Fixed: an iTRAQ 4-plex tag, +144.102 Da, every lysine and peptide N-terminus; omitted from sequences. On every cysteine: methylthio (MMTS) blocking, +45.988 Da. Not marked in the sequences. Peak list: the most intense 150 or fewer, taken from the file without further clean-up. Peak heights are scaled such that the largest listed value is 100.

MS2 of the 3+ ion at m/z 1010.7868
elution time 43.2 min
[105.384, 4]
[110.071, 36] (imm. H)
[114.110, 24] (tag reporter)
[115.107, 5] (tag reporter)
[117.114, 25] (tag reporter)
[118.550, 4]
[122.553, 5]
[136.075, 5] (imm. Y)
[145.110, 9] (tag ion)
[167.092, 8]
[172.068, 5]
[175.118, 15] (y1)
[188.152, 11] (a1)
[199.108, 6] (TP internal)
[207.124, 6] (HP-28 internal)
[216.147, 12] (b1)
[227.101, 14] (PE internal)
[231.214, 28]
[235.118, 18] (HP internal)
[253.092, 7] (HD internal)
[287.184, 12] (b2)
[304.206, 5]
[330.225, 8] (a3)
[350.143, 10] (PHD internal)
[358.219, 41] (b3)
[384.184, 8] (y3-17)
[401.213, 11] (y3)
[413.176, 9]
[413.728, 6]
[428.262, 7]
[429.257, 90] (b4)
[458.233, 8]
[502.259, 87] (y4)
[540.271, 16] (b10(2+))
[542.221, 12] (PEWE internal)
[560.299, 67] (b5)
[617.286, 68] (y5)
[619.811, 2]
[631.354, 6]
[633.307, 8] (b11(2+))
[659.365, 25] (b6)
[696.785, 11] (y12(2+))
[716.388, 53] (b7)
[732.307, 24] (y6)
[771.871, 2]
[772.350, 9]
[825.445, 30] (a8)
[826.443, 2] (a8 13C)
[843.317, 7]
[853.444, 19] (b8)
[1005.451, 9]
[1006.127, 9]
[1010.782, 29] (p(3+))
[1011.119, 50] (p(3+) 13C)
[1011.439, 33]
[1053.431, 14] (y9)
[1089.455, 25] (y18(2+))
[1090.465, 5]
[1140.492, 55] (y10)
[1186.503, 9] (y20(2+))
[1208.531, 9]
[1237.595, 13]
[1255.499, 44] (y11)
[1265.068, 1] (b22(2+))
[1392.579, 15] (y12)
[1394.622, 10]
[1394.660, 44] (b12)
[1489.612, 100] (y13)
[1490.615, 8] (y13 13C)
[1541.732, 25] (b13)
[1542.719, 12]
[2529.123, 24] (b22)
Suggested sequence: AAAAMVGHPEWEFPHDSGTYN(deam)DTPER
Confidence: 0.99
Lower-ranked matches: none
PTMs: deamidation on N21
Calculated mass: 3029.3372 Da
Share of listed intensity explained: 85%
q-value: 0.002
Precursor neutral mass: 3029.339 Da
Order not fixed by the main ion series: P9-E10, G18-Y20, P24-E25

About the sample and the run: Species in the dataset: Triticum aestivum and Triticum turgidum subsp. durum. The sample: material: wholemeal flour (grain); extract: total extractable protein (50% 1-propanol, Tris-HCl, DTT), tryptic peptides; itraq mix: control cultivar (114, 116) and ATI-silenced line (115, 117). Proteins were cut into peptides with trypsin. Acquisition instrument: Q Exactive HF.